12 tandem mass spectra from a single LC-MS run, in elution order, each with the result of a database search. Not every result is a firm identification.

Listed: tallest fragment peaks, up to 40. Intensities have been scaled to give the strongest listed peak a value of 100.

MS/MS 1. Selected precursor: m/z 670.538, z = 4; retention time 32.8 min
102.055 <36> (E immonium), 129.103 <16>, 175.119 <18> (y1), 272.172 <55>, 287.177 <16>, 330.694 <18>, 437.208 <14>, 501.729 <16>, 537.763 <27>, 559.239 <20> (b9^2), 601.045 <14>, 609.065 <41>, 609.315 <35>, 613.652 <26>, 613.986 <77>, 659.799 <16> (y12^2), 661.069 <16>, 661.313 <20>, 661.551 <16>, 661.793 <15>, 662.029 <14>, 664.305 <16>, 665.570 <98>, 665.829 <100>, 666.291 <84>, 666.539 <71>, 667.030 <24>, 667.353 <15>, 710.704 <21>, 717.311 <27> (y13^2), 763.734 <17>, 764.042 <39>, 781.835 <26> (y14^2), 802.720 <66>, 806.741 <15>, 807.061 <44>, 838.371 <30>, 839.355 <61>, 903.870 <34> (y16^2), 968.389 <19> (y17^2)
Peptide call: VEKEEEEDEEDEEEEEGEVGGVR - 30%

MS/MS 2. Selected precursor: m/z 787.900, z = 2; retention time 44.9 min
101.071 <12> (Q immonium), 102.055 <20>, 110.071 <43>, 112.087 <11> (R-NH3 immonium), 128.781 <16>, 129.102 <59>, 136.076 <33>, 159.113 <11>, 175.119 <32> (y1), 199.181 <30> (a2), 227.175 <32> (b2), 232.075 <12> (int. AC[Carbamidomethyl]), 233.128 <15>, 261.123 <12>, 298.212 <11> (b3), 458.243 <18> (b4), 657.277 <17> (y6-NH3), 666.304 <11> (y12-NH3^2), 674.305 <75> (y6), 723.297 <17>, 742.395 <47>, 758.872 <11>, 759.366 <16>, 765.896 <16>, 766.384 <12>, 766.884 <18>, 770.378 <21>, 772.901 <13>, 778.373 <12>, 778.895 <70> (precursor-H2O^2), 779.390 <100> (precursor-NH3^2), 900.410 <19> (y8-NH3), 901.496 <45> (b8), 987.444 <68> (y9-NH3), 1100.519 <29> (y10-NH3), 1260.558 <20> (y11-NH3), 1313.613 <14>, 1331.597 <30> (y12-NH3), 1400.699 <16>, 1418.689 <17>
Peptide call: LLAC[Carbamidomethyl]ISSRPGQC[Carbamidomethyl]GR - 90%
PTMs: carbamidomethylation on C4 and carbamidomethylation on C12 | Explained intensity: 59% | Bond coverage: 5 of 13

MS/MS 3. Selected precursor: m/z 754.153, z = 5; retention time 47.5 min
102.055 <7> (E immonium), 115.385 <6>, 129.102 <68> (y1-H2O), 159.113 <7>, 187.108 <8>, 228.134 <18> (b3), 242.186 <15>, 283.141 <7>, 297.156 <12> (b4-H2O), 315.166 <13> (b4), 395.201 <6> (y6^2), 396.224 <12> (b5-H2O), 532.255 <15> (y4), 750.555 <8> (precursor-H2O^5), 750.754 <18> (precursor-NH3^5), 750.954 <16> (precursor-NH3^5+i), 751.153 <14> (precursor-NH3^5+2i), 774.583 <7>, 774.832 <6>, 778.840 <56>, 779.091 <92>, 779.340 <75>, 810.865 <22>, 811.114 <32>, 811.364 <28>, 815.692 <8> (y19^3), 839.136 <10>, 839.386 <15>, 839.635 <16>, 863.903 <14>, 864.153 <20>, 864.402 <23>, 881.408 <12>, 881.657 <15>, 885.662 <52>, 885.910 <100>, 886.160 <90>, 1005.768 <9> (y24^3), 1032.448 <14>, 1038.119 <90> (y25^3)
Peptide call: GGLSVIKPPTDEQQQRPQEEEEEEEDEKPQC[Carbamidomethyl]K - 60%

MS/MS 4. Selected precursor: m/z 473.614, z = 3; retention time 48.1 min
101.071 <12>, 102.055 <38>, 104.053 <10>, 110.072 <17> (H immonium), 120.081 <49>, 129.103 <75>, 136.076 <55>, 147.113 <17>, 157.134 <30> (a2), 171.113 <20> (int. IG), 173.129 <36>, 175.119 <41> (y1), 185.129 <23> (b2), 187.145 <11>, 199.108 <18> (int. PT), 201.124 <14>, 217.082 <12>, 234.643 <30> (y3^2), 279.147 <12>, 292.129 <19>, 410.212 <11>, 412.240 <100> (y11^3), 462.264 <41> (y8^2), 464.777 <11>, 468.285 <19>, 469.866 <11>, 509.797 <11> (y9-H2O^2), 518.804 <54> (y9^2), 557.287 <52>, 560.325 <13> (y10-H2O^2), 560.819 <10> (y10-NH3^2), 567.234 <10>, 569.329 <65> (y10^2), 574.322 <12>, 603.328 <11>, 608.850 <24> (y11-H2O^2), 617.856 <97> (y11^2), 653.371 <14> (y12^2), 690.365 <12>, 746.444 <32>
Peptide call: LAPTIGIAVDHRR - 99%
PTMs: none | Explained intensity: 53% | Bond coverage: 7 of 12

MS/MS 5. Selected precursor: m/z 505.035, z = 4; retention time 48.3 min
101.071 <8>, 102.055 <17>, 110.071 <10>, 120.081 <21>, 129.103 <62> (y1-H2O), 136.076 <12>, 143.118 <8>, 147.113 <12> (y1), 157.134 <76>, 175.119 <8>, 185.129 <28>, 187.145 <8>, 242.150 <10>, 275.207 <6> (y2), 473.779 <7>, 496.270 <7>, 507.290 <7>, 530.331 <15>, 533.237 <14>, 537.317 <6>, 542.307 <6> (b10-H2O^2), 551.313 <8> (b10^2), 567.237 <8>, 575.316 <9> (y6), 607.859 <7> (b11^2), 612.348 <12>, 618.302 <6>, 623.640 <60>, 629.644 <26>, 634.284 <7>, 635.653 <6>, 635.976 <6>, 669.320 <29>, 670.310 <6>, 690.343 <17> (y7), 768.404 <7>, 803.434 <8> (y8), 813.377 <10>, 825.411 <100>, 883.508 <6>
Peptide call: KITISKDDTVILDGAGDKK - 90%
PTMs: none | Explained intensity: 20% | Bond coverage: 6 of 18

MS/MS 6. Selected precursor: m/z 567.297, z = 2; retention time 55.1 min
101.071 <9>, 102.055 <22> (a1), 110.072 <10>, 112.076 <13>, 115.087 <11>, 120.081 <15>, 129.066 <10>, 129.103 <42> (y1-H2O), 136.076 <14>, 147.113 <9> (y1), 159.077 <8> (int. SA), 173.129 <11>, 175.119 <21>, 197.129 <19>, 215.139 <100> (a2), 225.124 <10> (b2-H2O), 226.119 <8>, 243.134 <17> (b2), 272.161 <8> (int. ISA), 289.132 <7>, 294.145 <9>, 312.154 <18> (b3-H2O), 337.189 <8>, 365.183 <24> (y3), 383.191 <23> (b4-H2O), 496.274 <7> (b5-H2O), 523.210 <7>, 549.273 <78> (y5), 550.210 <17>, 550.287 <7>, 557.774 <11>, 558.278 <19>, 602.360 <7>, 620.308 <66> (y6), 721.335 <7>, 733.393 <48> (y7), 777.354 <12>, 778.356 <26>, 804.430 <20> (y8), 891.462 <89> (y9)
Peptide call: EISALAPSSMK - 99%
PTMs: none | Explained intensity: 68% | Bond coverage: 7 of 10

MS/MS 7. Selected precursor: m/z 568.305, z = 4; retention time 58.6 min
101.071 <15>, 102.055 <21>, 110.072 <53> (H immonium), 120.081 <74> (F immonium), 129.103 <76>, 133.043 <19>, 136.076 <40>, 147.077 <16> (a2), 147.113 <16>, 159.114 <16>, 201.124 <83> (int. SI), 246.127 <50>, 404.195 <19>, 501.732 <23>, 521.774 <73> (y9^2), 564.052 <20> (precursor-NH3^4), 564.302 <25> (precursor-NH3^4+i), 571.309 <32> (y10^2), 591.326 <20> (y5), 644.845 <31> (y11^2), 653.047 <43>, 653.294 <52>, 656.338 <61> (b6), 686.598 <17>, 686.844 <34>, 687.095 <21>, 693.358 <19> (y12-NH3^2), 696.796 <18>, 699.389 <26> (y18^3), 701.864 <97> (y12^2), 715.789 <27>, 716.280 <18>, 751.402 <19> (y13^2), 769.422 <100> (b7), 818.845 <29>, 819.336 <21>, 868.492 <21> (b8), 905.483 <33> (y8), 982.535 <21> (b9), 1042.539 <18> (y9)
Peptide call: SSIRPDIVNFVHSNISKNSR - 90%
PTMs: none | Explained intensity: 59% | Bond coverage: 9 of 19

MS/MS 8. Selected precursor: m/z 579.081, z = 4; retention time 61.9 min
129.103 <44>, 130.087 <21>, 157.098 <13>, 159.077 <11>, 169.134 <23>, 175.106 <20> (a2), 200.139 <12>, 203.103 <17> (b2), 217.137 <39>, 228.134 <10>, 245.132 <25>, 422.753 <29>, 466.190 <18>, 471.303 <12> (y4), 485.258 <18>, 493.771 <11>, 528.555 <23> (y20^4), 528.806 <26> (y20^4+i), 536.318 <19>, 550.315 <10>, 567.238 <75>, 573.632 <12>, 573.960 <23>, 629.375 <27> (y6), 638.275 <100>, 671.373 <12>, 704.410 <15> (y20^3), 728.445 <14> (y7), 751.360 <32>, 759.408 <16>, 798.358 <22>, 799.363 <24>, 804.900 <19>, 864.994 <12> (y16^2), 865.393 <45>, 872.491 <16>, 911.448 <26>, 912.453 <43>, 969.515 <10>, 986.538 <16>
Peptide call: TTPSVVAFNQKGELLVGTPAKR - 60%
Probable co-eluting peptide: KMEKELINLATMC[Carbamidomethyl]R, charge 3, m/z 579.63; its peaks: 466.190 = y3, 567.238 = y4, 638.275 = y5, 751.360 = y6, 759.408 = b6, 872.491 = b7, 986.538 = b8

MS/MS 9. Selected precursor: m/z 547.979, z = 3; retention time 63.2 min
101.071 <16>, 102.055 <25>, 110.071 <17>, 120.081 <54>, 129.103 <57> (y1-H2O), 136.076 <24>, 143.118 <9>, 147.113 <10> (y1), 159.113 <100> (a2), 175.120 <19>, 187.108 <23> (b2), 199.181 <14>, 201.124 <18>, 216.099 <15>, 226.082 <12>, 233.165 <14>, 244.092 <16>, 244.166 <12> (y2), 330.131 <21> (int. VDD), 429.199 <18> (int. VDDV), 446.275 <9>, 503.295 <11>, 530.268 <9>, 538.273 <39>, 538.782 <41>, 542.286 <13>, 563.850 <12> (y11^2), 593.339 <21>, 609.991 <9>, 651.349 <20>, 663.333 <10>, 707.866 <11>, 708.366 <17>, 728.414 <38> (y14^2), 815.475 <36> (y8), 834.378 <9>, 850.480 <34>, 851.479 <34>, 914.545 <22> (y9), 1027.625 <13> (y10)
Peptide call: SVDDVVLVGGSTRIPK - 90%
PTMs: none | Explained intensity: 40% | Bond coverage: 7 of 15

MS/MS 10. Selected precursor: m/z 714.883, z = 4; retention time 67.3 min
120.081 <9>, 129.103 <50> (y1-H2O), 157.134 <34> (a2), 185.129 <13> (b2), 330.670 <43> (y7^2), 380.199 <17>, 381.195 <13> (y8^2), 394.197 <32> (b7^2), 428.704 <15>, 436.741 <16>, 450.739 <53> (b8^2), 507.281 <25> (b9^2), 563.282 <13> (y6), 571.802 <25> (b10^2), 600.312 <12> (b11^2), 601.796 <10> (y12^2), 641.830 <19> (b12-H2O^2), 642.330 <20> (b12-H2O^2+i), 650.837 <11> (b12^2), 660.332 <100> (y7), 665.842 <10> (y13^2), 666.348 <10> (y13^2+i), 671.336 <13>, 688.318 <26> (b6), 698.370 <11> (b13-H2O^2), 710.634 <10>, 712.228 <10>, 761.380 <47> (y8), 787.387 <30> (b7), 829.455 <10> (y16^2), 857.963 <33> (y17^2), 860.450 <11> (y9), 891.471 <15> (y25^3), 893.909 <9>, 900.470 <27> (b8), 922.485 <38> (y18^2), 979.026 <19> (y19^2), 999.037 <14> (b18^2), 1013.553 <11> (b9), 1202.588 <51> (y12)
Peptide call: ALNDHHVLLEGTLLKPNMVTPGSNSAK - 99%
PTMs: none | Explained intensity: 89% | Bond coverage: 14 of 26

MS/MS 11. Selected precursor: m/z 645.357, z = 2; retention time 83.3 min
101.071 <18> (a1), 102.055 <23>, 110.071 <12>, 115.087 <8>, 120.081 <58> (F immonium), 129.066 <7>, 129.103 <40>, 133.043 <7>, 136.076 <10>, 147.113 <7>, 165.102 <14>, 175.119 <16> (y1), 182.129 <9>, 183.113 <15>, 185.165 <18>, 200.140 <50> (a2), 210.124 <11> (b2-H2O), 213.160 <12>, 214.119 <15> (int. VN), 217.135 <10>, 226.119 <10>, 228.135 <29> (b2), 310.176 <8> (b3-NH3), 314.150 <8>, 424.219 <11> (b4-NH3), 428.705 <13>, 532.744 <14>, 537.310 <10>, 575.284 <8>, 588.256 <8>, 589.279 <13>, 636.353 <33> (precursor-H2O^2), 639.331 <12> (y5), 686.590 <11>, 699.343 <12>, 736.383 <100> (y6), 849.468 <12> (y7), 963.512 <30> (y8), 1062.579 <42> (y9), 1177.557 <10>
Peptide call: QVVNIPSFMVR - 98%
PTMs: none | Explained intensity: 59% | Bond coverage: 6 of 10

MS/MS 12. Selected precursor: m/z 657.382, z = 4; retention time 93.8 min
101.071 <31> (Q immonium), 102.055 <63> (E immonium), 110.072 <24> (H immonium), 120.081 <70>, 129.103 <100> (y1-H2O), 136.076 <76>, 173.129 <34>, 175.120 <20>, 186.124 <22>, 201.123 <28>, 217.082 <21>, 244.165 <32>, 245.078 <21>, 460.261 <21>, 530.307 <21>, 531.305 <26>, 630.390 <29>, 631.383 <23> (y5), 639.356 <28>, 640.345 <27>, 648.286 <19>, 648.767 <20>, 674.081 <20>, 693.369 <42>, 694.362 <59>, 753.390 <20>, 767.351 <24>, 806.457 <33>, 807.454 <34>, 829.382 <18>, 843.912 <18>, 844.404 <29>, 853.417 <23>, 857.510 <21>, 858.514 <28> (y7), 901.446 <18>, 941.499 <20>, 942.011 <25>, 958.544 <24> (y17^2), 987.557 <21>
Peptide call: KLQDILPSIIHQLGPDNLENLKK - 60%

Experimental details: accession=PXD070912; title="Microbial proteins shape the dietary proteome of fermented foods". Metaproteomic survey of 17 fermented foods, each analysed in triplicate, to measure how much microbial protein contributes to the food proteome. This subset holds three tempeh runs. Conditions of this sample: material: tempeh; extract: SDS lysate, S-Trap tryptic peptides. The proteins had been digested by trypsin. The fragmentation method was HCD, and the measurements were made on Orbitrap Exploris 480.